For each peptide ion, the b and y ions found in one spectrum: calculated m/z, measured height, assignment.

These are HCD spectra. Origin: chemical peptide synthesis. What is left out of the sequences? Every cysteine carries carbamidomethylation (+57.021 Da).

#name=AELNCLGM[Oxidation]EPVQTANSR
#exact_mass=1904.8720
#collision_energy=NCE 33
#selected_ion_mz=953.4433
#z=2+
ProductMz    Int.         annotation
175.119      12.6         y1
201.087      17.9         b2
262.151      7.5          y2
314.171      10.0         b3
376.194      14.7         y3
428.214      8.6          b4
447.231      19.4         y4
548.279      31.9         y5
676.337      29.9         y6
775.406      4.2          y7
872.458      100.0        y8
917.925      8.4          y16++
1001.501     39.5         y9
1148.536     12.3         y10
1205.558     60.0         y11
1318.642     19.7         y12

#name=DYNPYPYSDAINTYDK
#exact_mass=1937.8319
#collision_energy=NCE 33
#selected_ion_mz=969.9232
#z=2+
ProductMz    Int.         annotation
147.113      4.5          y1
262.140      9.5          y2
279.098      30.8         b2
393.140      29.2         b3
425.203      8.2          y3
490.193      16.7         b4
526.251      6.5          y4
640.294      31.7         y5
643.799      16.2         y11++
653.257      1.0          b5
725.330      3.4          y12++
753.378      9.9          y6
824.415      18.2         y7
939.442      9.5          y8
1026.474     24.6         y9
1189.537     14.6         y10
1286.590     100.0        y11
1449.653     7.3          y12
1546.706     12.5         y13

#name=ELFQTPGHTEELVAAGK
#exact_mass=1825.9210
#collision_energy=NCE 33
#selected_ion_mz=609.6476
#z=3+
ProductMz    Int.         annotation
147.113      26.1         y1
204.134      52.5         y2
223.142      1.3          y5++
243.134      35.6         b2
275.171      43.3         y3
346.208      48.2         y4
445.277      16.9         y5
518.261      2.5          b4
527.780      34.8         y10++
556.291      17.9         y11++
558.361      10.1         y6
604.817      100.0        y12++
619.309      1.6          b5
655.341      55.6         y13++
687.404      13.6         y7
719.370      3.8          y14++
792.904      12.8         y15++
816.446      17.7         y8
917.494      43.2         y9
1054.553     6.5          y10
1111.574     13.0         y11
1140.532     3.3          b10
1208.627     31.2         y12
1309.675     6.0          y13
1382.659     3.0          b12

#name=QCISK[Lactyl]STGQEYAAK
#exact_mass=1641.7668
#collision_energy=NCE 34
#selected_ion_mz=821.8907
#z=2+
ProductMz    Int.         annotation
147.113      35.6         y1
218.150      27.4         y2
289.187      31.3         y3
452.250      36.7         y4
477.730      5.9          y9++
581.293      11.6         y5
709.352      6.1          y6
766.373      37.0         y7
867.421      43.8         y8
954.453      100.0        y9
1154.569     23.8         y10
1241.601     82.6         y11
1354.685     27.9         y12

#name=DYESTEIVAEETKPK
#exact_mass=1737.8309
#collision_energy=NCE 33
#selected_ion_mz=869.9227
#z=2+
ProductMz    Int.         annotation
147.113      21.5         y1
244.166      100.0        y2
279.098      38.5         b2
408.140      36.8         b3
602.351      17.4         y5
802.430      38.3         y7
901.499      47.9         y8
1014.583     18.8         y9
1331.705     23.4         y12

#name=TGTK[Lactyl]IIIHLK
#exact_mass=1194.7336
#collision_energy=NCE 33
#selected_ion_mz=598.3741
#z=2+
ProductMz    Int.         annotation
147.113      27.4         y1
159.076      25.0         b2
260.124      9.3          b3
260.197      30.1         y2
397.256      61.2         y3
460.240      18.6         b4
468.779      3.1          b8++
468.816      19.8         y7++
510.340      50.4         y4
519.340      16.4         y8++
525.321      2.6          b9++
547.850      8.9          y9++
573.324      16.8         b5
623.424      74.8         y5
686.408      9.3          b6
736.508      100.0        y6
799.492      4.7          b7
936.624      39.3         y7
1037.672     13.9         y8
1049.635     3.5          b9
1094.693     5.9          y9

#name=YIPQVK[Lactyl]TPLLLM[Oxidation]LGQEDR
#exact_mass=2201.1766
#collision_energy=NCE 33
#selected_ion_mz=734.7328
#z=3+
ProductMz    Int.         annotation
175.119      27.5         y1
277.155      13.6         b2
290.146      13.2         y2
359.180      2.9          y6++
374.207      4.4          b3
419.188      10.3         y3
432.698      3.3          y7++
489.240      5.1          y8++
500.279      1.6          b8++
502.266      1.8          b4
547.247      13.1         y4
556.821      3.8          b9++
601.334      3.8          b5
604.269      100.0        y5
613.363      1.4          b10++
650.850      5.2          y11++
717.353      74.2         y6
801.451      3.3          b6
864.388      46.0         y7
902.498      12.3         b7
963.522      2.1          y16++
977.472      31.2         y8
999.551      1.4          b8
1090.556     14.9         y9
1112.635     9.7          b9
1203.640     2.8          y10
1225.719     6.4          b10
1300.693     14.8         y11
1401.741     6.4          y12
1601.857     2.6          y13
1700.925     1.9          y14

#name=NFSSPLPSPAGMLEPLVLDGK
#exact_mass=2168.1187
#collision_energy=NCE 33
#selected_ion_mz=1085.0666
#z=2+
ProductMz    Int.         annotation
147.113      8.4          y1
204.134      20.1         y2
262.119      58.1         b2
319.161      21.1         y3
349.151      9.2          b3
432.245      31.2         y4
436.183      5.1          b4
531.314      15.6         y5
533.235      5.5          b5
646.320      8.1          b6
670.368      42.8         y13++
713.884      4.1          y14++
741.451      100.0        y7
762.411      26.7         y15++
818.953      3.7          y16++
867.479      3.5          y17++
870.493      25.2         y8
983.577      25.2         y9
1055.516     4.9          b11
1171.639     31.1         y11
1242.676     10.0         y12
1339.729     46.3         y13
1426.761     9.7          y14
1523.814     75.7         y15
1636.898     3.9          y16
1733.951     10.8         y17